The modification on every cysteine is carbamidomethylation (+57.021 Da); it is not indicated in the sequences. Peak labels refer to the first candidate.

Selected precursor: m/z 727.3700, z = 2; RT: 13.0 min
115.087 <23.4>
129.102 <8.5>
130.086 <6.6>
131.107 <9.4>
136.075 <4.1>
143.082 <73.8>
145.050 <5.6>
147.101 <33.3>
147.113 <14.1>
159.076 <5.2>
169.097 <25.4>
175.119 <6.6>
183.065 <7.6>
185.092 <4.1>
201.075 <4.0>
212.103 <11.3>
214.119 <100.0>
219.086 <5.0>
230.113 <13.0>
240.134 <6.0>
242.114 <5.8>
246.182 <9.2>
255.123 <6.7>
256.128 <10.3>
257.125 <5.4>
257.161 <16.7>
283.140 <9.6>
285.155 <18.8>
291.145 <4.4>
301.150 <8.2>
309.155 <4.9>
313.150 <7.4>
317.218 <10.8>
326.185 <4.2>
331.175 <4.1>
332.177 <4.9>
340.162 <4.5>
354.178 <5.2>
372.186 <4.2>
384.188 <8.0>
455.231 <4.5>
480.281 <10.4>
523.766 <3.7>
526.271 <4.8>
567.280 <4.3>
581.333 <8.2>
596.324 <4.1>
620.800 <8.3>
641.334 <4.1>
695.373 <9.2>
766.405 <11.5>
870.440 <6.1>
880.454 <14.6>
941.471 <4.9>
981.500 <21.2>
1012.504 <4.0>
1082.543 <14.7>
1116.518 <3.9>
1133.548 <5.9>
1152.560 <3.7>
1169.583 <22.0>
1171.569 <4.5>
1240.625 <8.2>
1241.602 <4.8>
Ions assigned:
147.113 y1
246.182 y2
317.218 y3
480.281 y4
581.333 y5
695.373 y6
766.405 y7
880.454 y8
981.500 y9
1082.543 y10
1169.583 y11
1240.625 y12
143.082 b2
214.119 b3
285.155 b4
372.186 b5
129.102 y1-H2O
130.086 y1-NH3
1152.560 y11-NH3
354.178 b5-H2O
115.087 a2
257.161 a4
159.076 int. AS
212.103 int. AAS-H2O
230.113 int. AAS
301.150 int. AAAS
136.075 immonium Y
What it could be:
1) AAAASTTNANTYAVK (high)
Mods: none; Molecular formula: C61H100N18O23; Precursor mass error: +3.1 ppm; Bonds covered: 13 of 14; Measured neutral mass: 1452.725 Da; Peptide ends: one end was not made by the enzyme

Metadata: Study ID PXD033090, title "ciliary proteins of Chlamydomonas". The sample is from Chlamydomonas reinhardtii. The sample: strain: 21gr (CC-1690, mt+); genotype: wild type; material: cilia. Cleavage enzyme: trypsin. The instrument in this experiment was Q Exactive HF; ions were fragmented by HCD.